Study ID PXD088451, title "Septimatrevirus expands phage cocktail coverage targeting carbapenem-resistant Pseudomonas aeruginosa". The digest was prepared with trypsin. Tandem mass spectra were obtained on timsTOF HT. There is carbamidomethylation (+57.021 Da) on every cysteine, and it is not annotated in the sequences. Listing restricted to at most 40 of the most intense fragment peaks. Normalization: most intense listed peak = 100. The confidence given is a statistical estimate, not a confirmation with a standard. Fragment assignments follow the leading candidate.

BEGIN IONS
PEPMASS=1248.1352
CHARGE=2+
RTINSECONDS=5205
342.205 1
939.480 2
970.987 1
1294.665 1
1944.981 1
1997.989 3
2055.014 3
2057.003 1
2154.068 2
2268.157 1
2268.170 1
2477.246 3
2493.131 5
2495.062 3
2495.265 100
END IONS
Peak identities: 342.205 b3+ | 939.480 y9+ | 970.987 y20++ | 1294.665 y14+ | 1997.989 y21+ | 2055.014 y22+ | 2154.068 y23+ | 2495.265 precursor+
Putative peptide: VELVGGPSSFLN[+0.9840]GAGAVGGSLDYISK (toss-up, 55%); alternatively something else (toss-up, 45%)
Neutral mass: 2494.256 Da